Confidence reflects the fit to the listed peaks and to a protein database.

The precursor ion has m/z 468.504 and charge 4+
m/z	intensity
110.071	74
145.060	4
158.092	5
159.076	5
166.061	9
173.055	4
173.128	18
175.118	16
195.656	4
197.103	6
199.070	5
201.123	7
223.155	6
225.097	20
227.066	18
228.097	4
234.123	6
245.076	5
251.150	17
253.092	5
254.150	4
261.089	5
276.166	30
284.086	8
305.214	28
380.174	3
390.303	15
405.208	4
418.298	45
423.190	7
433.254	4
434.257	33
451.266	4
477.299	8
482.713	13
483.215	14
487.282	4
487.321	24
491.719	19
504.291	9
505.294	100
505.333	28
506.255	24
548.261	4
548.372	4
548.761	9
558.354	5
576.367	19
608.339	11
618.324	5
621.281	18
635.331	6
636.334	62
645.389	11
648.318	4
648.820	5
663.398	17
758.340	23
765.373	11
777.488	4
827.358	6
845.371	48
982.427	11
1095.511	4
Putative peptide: [+304.2071]-LSASLLHSHDTETR
Confidence: confident
PTMs: a TMTpro tag on the N-terminus; Chemical formula: C73[13C]7H132N22[15N]2O27; Share of listed intensity explained: 64%; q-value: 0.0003; Species: Homo sapiens
Matched peaks: 110.071 is immonium H, 158.092 is y1-NH3, 159.076 is int SA, 173.128 is int SL-CO, 175.118 is y1, 197.103 is int HS-CO, 201.123 is int SL, 223.155 is int LH-CO, 225.097 is int HS, 251.150 is int LH, 253.092 is int HD, 276.166 is y2, 305.214 is intact tag, 390.303 is a1, 405.208 is y3, 418.298 is b1, 423.190 is y7^2, 451.266 is int SLLH, 482.713 is y8-H2O^2, 483.215 is y8-H2O^2 iso1, 487.321 is b2-H2O, 491.719 is y8^2, 505.333 is b2, 506.255 is y4, 548.261 is y9^2, 548.372 is a3, 558.354 is b3-H2O, 576.367 is b3, 621.281 is y5, 645.389 is b4-H2O, 648.318 is y11^2, 648.820 is y11^2 iso1, 663.398 is b4, 758.340 is y6, 827.358 is y7-H2O, 845.371 is y7, 982.427 is y8, 1095.511 is y9

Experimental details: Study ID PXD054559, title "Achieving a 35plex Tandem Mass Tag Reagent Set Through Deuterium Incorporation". Source organism: Homo sapiens. Digestion enzyme: trypsin. Fragmentation was carried out by HCD.